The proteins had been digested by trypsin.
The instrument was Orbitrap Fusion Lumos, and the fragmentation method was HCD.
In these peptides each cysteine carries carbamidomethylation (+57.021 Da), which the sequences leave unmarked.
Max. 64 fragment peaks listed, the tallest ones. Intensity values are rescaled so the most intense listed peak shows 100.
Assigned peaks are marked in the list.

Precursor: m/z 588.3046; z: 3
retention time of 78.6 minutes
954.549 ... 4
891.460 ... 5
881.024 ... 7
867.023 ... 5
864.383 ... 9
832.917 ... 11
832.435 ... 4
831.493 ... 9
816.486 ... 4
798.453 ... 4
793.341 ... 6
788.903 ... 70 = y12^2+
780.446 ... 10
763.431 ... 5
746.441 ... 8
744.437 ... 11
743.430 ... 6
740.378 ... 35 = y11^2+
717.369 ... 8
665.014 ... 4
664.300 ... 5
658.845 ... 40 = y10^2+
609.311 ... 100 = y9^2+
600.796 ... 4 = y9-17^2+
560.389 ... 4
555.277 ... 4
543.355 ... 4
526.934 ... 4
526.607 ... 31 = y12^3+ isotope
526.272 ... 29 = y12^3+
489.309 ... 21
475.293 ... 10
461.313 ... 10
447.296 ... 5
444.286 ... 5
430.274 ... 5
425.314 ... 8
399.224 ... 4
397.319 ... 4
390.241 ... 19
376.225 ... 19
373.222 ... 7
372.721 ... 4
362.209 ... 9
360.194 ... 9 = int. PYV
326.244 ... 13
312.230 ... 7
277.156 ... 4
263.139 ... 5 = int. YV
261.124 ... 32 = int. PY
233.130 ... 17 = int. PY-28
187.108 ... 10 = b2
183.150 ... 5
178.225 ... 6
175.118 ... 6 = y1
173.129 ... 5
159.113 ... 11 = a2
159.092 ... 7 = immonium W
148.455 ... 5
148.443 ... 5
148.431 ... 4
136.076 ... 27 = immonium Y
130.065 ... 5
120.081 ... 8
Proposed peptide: VSPYVPWIEETMRR
Posterior probability: 90%
Modifications: none; Calculated monoisotopic mass: 1761.8872 Da; Matched intensity: 56%; Backbone bonds with an ion: 5 of 13; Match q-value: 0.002; Neutral mass: 1761.892 Da; Order not shown by the fragments: V1-S2, P6-R13